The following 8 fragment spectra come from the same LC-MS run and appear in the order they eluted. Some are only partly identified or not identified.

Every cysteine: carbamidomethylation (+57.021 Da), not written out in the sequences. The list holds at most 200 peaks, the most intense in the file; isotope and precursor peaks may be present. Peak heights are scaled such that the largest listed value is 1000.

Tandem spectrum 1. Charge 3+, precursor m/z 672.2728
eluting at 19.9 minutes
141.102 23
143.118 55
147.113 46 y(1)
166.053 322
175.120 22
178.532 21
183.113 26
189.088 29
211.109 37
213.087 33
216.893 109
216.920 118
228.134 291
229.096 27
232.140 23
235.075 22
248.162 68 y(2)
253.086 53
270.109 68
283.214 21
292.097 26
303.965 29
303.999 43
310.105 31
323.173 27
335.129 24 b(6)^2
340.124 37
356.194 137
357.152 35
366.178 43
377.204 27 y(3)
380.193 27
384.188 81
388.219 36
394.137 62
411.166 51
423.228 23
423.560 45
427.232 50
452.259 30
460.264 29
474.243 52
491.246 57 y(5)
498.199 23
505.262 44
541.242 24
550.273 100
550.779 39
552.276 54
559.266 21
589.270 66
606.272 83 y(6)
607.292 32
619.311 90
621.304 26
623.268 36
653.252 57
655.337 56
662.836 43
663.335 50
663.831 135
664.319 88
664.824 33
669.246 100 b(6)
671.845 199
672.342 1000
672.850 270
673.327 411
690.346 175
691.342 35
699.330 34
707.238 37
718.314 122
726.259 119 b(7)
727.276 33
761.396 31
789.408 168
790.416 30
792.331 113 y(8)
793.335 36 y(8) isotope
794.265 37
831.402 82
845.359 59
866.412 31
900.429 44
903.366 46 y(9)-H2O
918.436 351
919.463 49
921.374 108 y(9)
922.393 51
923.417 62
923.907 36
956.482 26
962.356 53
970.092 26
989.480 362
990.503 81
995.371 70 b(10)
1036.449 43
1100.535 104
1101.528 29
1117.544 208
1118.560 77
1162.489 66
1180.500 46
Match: HADNCAGPDGVEGEN[Deamidated]GGETK, probability 0.90
Monoisotopic mass: 2013.7970 Da
Matched intensity: 10%
Backbone bonds with an ion: 10 of 19
Order taken from the database: H1-A6, P8-G10, G13-E14

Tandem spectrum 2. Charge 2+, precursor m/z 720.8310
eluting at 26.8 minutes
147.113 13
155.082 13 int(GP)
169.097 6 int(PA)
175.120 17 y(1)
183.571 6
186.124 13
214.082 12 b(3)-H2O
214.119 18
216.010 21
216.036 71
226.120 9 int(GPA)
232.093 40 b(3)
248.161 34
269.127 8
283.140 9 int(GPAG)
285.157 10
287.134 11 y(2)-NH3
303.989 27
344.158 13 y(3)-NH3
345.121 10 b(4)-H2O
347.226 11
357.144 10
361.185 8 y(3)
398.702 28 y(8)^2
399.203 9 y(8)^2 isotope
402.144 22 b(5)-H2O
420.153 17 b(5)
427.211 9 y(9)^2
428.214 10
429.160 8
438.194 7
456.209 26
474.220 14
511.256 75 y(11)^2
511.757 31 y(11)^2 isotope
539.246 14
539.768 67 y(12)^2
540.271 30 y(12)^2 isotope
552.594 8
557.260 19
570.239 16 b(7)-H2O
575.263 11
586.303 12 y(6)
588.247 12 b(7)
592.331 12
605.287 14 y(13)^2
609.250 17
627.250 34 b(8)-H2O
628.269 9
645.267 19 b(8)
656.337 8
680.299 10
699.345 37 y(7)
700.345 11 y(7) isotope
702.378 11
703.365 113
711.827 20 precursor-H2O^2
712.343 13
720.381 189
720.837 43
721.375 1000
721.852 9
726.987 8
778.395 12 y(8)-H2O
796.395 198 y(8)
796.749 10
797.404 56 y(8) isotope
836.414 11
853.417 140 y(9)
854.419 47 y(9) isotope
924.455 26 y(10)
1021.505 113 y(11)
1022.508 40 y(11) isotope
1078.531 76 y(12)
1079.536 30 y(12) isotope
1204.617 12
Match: SGSMGPAGPP[Oxidation]GPAGER, probability 0.70

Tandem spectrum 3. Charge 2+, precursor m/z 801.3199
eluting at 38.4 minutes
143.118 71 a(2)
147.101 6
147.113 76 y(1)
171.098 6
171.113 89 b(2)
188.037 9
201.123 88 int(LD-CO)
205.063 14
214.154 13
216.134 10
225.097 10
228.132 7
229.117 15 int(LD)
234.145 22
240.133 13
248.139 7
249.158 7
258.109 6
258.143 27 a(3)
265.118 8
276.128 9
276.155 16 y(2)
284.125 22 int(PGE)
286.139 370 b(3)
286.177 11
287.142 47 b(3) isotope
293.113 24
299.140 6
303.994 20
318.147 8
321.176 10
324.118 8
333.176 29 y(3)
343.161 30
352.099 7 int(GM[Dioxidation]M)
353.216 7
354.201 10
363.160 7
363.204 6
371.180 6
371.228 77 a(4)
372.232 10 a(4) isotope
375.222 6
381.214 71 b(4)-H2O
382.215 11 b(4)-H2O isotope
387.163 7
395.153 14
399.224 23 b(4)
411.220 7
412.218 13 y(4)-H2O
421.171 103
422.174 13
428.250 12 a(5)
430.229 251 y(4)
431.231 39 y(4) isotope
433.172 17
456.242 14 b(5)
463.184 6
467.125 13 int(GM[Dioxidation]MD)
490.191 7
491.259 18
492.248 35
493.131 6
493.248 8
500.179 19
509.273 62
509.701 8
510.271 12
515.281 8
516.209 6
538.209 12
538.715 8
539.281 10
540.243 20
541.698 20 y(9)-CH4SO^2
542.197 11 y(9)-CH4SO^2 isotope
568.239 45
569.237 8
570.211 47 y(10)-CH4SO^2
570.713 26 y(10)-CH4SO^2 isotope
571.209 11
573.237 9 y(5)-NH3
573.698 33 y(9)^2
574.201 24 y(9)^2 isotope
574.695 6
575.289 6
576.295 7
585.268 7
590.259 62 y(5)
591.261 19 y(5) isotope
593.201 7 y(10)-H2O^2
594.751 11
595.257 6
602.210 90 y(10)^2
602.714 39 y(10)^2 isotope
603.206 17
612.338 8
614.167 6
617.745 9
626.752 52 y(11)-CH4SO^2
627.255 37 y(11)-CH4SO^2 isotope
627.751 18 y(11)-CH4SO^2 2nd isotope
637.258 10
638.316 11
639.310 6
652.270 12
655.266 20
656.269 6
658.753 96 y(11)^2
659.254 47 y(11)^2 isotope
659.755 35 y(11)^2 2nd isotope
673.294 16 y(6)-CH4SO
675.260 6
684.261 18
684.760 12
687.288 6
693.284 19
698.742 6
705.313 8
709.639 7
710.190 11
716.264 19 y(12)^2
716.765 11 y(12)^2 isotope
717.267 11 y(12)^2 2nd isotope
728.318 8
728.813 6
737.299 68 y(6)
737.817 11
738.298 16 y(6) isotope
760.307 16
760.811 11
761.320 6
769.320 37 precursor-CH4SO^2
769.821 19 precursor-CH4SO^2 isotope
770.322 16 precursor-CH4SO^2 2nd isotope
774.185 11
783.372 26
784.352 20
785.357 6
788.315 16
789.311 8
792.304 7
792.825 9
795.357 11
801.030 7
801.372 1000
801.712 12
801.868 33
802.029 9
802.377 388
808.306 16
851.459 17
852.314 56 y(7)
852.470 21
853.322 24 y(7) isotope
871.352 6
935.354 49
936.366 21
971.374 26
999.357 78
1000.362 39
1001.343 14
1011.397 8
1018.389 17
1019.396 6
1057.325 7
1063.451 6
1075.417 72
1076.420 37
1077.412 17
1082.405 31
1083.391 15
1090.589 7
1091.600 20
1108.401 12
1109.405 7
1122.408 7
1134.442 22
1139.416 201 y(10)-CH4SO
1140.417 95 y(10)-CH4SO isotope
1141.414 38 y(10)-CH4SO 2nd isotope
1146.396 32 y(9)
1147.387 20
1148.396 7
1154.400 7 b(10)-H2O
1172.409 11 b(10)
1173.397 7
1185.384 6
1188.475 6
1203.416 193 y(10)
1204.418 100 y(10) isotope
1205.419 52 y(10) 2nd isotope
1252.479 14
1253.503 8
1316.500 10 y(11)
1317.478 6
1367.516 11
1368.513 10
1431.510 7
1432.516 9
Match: GLDIGM[Dioxidation]MDM[Oxidation]CPGEK, probability 0.55; GLDIGMM[Dioxidation]DM[Oxidation]CPGEK, probability 0.35
These differ only in where the modification sits.

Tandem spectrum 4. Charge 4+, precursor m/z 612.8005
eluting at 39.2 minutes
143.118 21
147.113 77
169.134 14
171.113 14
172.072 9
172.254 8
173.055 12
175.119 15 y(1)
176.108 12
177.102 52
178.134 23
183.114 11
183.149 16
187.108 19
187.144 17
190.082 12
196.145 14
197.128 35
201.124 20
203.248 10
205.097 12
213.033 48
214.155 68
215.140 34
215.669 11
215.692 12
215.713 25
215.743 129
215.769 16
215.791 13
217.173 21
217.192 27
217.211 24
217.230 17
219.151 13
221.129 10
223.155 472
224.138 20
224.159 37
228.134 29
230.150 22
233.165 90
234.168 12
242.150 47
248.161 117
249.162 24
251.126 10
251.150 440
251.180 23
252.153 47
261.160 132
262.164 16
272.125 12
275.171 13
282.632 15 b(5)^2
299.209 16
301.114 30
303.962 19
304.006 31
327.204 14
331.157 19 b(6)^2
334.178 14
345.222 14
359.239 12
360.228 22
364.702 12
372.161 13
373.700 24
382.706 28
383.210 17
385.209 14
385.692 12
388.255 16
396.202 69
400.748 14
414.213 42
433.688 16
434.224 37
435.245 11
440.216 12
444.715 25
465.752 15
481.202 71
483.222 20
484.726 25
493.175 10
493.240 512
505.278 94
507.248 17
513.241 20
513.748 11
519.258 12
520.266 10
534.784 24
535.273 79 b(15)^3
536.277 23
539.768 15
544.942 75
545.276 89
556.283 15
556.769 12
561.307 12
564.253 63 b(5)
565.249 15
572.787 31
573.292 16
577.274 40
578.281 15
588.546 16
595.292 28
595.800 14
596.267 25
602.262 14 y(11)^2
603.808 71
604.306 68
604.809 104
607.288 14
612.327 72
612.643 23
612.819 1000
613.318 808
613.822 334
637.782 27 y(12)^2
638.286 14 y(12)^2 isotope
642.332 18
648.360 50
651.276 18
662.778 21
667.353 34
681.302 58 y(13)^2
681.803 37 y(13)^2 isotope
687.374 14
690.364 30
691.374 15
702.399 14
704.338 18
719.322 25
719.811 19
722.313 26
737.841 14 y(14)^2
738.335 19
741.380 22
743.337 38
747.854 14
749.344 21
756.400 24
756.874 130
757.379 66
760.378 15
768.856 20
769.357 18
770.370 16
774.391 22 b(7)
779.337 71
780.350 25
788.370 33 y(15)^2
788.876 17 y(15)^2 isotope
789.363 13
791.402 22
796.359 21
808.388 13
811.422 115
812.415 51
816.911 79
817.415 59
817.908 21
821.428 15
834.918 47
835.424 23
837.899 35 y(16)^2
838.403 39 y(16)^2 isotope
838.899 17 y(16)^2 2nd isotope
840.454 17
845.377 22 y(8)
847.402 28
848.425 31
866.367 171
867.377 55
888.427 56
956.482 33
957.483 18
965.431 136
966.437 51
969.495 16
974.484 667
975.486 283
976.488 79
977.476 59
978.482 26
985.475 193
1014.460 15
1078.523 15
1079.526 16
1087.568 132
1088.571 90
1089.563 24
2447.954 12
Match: PHSNQPIVTISADDKDDTANGPR, probability 0.30

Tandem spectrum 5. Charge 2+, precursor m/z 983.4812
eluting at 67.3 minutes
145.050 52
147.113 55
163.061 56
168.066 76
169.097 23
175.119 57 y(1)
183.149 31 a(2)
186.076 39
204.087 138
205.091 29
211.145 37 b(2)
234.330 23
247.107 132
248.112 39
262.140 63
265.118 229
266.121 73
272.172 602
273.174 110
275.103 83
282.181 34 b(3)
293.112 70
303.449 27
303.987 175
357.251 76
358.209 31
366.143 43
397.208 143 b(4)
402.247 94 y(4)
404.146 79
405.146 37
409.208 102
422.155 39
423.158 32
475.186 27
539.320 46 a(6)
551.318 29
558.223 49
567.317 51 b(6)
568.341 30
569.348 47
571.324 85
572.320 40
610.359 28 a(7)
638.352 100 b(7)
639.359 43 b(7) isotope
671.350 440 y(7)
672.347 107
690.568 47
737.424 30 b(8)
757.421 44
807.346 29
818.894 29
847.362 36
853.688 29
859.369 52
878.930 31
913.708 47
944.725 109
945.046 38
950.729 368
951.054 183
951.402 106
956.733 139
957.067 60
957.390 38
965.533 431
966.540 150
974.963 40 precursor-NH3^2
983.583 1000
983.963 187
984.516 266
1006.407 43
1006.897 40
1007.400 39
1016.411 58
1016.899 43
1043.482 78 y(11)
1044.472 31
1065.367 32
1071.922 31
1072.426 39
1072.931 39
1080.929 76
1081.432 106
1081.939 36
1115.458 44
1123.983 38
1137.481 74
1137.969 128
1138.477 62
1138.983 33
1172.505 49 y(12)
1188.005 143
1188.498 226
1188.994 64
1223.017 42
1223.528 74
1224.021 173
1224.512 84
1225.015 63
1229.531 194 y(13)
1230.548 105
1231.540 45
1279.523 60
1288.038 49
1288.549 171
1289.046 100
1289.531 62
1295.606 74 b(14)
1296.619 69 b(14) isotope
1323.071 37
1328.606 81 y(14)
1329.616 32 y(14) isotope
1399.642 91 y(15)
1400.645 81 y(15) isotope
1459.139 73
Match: PLADGLAVGEGEADPGDGLGR, probability 0.99
Monoisotopic mass: 1964.9439 Da
Matched intensity: 18%
Backbone bonds with an ion: 11 of 20
Order taken from the database: P1-L2, G5-L6, G11-D14, P15-D17, G18-G20

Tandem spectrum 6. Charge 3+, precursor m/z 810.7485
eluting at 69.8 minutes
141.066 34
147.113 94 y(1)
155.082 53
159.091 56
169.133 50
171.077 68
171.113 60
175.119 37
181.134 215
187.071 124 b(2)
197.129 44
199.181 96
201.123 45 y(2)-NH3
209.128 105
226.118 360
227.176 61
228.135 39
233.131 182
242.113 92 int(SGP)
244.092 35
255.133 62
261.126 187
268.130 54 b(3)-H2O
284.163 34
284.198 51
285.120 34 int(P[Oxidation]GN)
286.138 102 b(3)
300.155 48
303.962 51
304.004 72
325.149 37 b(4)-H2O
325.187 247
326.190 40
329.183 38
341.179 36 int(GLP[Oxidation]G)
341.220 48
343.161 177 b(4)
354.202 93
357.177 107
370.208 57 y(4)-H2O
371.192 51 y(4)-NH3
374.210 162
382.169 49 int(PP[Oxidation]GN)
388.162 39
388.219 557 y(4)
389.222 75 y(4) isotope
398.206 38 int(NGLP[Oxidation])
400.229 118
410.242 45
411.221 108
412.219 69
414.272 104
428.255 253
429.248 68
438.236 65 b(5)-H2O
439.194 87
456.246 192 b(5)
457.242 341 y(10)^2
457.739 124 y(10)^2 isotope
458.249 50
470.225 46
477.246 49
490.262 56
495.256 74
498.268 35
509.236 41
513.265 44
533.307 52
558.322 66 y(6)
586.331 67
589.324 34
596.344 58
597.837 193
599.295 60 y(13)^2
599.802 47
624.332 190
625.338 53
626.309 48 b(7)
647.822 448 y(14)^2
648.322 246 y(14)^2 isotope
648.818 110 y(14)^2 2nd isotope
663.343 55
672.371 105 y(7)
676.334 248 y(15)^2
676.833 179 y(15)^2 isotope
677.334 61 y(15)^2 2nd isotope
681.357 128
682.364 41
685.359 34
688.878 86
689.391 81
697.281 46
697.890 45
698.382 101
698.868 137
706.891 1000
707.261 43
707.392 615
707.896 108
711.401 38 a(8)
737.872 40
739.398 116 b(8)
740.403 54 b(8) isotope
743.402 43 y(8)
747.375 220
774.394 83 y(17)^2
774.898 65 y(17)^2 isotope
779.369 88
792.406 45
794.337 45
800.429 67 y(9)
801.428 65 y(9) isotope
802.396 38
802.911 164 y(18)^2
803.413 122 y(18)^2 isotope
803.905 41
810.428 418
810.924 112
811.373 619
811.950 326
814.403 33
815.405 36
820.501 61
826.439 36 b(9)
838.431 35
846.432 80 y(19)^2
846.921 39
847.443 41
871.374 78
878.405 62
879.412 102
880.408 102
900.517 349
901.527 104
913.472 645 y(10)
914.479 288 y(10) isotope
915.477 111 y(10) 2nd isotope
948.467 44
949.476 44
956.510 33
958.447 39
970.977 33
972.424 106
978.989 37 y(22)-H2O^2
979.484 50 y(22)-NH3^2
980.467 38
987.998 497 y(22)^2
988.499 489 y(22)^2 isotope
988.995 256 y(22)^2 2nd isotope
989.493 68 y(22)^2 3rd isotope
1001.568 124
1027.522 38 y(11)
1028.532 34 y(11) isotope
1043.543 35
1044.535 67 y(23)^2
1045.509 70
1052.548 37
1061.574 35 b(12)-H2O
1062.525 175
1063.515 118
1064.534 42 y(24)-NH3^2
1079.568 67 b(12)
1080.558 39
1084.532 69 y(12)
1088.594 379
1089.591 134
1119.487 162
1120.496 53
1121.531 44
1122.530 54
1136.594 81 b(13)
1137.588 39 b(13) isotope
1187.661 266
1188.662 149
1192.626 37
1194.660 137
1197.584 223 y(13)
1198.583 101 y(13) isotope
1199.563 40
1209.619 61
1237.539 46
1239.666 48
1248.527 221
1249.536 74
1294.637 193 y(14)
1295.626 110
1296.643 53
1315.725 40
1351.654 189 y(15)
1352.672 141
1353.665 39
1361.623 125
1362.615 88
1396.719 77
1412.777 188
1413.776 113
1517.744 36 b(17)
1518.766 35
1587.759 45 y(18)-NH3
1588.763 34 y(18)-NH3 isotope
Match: GEVGLP[Oxidation]GLSGPVGPP[Oxidation]GNP[Oxidation]GANGLP[Oxidation]GAK, probability 0.75

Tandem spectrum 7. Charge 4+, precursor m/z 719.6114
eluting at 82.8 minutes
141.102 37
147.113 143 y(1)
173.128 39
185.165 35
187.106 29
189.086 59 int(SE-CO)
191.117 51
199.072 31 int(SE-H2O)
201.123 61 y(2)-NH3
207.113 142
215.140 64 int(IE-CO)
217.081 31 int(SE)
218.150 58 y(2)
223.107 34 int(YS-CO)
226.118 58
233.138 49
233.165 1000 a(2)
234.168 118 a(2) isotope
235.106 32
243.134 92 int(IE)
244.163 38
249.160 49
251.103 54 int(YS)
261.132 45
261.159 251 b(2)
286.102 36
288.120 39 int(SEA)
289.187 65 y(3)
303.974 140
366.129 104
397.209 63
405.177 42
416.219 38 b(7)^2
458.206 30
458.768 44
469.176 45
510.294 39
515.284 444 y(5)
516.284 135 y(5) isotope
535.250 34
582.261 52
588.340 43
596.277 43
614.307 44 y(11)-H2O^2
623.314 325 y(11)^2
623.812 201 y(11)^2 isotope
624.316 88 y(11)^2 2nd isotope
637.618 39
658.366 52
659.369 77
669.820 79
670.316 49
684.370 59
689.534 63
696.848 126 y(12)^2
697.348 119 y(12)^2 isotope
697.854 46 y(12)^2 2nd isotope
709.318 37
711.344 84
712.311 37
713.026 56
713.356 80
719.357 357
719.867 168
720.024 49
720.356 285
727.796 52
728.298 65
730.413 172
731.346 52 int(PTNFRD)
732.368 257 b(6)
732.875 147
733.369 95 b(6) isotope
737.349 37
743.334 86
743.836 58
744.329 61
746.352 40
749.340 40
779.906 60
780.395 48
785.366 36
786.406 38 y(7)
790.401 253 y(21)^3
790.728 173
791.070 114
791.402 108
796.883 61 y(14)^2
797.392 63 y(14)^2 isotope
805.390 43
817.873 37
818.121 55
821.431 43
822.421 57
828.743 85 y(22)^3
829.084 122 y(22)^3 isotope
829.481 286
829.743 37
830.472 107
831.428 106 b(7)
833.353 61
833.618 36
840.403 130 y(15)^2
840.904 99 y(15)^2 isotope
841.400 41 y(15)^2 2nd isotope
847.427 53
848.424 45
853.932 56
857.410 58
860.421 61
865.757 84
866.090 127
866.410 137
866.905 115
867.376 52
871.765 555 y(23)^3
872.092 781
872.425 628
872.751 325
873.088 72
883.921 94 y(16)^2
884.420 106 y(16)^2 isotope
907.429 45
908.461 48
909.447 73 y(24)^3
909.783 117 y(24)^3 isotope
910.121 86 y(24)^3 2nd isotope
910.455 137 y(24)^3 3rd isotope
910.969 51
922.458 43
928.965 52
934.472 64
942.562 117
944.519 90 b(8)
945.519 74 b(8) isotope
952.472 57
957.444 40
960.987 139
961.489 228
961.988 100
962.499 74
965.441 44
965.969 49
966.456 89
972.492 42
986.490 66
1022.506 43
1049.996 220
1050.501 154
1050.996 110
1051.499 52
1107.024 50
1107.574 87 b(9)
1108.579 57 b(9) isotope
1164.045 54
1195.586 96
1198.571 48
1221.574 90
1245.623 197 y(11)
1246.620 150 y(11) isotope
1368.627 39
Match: FIEDARVLYSSEAFPTNFRDPEAAK at M+2, probability 0.99
Monoisotopic mass: 2872.4032 Da
Matched intensity: 41%
Backbone bonds with an ion: 17 of 24
Order taken from the database: A5-R6, E12-A13, P15-F18, R19-D20, P21-E22

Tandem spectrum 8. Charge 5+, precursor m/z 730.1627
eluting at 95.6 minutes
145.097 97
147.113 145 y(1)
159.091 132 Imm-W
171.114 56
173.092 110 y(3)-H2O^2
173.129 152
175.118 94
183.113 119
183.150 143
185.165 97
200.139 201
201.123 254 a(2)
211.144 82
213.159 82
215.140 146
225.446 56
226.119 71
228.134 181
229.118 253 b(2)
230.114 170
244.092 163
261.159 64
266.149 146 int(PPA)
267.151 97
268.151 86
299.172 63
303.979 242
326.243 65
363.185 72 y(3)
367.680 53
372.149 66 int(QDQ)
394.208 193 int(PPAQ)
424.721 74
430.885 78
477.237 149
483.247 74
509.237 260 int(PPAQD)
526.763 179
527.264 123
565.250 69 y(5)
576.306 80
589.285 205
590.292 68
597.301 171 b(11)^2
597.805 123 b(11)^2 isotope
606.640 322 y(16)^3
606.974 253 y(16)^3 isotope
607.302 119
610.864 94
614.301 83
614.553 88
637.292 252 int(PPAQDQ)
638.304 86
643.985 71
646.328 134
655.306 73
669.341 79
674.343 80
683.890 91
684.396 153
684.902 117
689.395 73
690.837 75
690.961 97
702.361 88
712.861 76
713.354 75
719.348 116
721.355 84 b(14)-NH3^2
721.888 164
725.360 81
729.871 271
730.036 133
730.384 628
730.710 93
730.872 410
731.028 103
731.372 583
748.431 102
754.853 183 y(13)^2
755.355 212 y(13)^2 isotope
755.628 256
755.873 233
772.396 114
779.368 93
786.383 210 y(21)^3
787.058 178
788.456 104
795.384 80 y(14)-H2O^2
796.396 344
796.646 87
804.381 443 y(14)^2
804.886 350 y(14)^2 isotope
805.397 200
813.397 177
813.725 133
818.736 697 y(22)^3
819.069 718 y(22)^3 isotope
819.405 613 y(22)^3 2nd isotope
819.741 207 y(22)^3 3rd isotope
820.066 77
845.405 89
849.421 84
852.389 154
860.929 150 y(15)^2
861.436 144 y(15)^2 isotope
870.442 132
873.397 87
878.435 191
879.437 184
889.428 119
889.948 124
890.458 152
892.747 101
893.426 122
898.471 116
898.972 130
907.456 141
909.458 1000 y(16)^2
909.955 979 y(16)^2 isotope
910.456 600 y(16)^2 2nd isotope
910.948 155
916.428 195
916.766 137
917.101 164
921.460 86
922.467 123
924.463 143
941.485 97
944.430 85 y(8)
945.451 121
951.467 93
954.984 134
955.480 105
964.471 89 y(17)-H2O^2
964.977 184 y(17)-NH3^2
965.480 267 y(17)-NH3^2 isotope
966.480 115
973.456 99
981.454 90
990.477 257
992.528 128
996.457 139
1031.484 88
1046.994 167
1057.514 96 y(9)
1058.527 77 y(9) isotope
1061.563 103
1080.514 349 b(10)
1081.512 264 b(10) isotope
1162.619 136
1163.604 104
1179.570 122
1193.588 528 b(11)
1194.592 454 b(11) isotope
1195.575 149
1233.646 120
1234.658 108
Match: LN[Deamidated]GSEVGHWVLPPAQDQPLVEANHLLHESDTDK, probability 0.80

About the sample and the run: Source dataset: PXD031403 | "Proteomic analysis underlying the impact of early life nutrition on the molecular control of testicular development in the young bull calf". Material from Bos taurus was analysed. Conditions of this sample: material: testes parenchyma. The protein sample was treated with trypsin for digestion. Setup: Q Exactive, HCD.